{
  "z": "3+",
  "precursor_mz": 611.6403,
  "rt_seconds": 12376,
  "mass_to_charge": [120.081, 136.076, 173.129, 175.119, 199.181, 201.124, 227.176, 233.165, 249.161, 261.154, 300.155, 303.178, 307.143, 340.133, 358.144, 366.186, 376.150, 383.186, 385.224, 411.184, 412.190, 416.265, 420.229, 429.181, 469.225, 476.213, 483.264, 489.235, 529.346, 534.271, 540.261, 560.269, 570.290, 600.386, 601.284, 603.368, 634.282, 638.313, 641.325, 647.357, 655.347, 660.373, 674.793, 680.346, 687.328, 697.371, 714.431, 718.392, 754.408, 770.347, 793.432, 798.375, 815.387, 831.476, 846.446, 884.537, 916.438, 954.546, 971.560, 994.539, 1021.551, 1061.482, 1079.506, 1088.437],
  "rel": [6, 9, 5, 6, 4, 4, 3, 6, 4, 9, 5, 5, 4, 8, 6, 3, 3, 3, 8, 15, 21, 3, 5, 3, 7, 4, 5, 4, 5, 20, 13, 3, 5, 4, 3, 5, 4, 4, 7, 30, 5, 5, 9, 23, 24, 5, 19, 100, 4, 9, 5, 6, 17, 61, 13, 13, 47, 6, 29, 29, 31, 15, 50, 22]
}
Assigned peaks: 175.119 [y1 +R], 469.225 [y3 +YM], 540.261 [y4 +A], 687.328 [y5 +F], 815.387 [y6 +Q], 916.438 [y7 +T], 1079.506 [y8 +Y], 300.155 [b3 +IAD], 655.347 [b6 +INQ], 754.408 [b7 +V], 1061.482 [y8-H2O], 638.313 [b6-NH3], 120.081 [immonium F], 136.076 [immonium Y]
What it could be:
1. IADINQVYTQFAYMR, confident, 99%
Modified residues: none; Elemental formula: C83H125N21O24S; Error: +3.5 ppm; Explained intensity: 26%; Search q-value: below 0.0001; Protein: Proteasome subunit alpha type 6, putative (BN1205_102380, B9PPF2); Species: Toxoplasma gondii; Order taken from the database: I1-D3, I4-Q6, Y13-M14

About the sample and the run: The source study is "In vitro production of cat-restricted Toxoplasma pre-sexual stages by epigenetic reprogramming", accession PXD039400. Species listed for the study: Homo sapiens and Toxoplasma gondii RH. Sample details: strain: RH AP2XII-1 mAID / AP2XI-2 mAID; material: infected human foreskin fibroblast cells; genotype: AP2XII-1 and AP2XI-2 conditional double knockdown (auxin-inducible degron); treatment: indole-3-acetic acid (AP2 depletion); time: 48 h; medium: DMEM with 10% fetal bovine serum. The protease here was trypsin. Which instrument? Q Exactive HF.